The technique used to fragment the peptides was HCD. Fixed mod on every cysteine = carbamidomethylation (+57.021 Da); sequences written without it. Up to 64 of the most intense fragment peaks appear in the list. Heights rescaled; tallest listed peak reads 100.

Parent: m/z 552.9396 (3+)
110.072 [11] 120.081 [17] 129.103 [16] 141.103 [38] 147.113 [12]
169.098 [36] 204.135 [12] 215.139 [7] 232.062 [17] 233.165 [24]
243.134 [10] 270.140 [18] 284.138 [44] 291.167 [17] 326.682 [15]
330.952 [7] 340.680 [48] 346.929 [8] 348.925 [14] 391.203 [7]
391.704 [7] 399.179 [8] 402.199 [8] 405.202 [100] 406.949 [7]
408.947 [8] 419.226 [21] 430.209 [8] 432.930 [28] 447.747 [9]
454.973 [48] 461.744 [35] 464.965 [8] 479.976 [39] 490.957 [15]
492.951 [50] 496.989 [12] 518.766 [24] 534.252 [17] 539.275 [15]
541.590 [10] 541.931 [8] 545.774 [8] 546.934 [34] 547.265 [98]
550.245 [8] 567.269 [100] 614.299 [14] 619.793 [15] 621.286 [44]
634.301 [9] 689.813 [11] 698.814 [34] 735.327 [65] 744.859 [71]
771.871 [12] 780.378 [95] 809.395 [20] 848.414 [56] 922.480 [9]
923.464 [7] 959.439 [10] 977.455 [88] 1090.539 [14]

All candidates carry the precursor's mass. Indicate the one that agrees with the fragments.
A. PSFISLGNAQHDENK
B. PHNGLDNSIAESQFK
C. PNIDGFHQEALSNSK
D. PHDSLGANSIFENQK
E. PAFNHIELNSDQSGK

The answer is E, PAFNHIELNSDQSGK.

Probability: 99%
Annotated peaks: 110.07 -> immonium H | 120.08 -> immonium F | 129.10 -> y1-H2O | 141.10 -> a2 | 147.11 -> y1 | 169.10 -> b2 | 204.14 -> y2 | 215.14 -> internal-IE-CO | 243.13 -> internal-IE | 284.14 -> b5^2+ | 291.17 -> y3 | 340.68 -> b6^2+ | 399.18 -> internal-FNH | 402.20 -> y4-NH3 | 405.20 -> b7^2+ | 419.23 -> y4 | 430.21 -> b4 | 461.74 -> b8^2+ | 518.77 -> b9^2+ | 534.25 -> y5 | 539.28 -> a5 | 545.77 -> y10^2+ | 546.93 -> precursor-H2O^3+ | 547.27 -> precursor-NH3^3+ | 550.25 -> b5-NH3 | 567.27 -> b5 | 614.30 -> y11^2+ | 619.79 -> b11^2+ | 621.29 -> y6 | 735.33 -> y7 | 744.86 -> y13^2+ | 771.87 -> y14-NH3^2+ | 780.38 -> y14^2+ | 809.40 -> b7 | 848.41 -> y8 | 922.48 -> b8 | 959.44 -> y9-H2O | 977.46 -> y9 | 1090.54 -> y10